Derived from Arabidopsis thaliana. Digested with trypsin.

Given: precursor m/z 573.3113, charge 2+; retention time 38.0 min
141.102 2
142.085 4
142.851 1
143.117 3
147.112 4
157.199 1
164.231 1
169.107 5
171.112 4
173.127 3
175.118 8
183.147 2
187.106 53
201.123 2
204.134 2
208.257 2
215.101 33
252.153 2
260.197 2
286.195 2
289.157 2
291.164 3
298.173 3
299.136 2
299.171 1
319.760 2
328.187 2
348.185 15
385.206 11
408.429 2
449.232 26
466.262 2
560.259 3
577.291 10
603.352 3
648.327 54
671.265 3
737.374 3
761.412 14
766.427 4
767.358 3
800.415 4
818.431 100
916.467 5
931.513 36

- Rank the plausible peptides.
  DVIGLAQTGSGK (prob. 95%)

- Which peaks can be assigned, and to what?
  147.112 is y1; 204.134 is y2; 291.164 is y3; 348.185 is y4; 449.232 is y5; 577.291 is y6; 648.327 is y7; 761.412 is y8; 818.431 is y9; 931.513 is y10; 466.262 is y10++; 215.101 is b2; 328.187 is b3; 385.206 is b4; 560.259 is y6-NH3; 800.415 is y9-H2O; 187.106 is a2; 143.117 is int. IG-CO; 171.112 is int. IG

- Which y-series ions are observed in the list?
  y1, y2, y3, y4, y5, y6, y7, y8, y9 and y10.

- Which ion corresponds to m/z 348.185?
  The peak at m/z 348.185 is assigned to y4, which represents the last 4 residues (GSGK), charge 1+.

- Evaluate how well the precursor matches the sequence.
  The theoretical m/z is 573.3117, which gives an error of -0.7 ppm.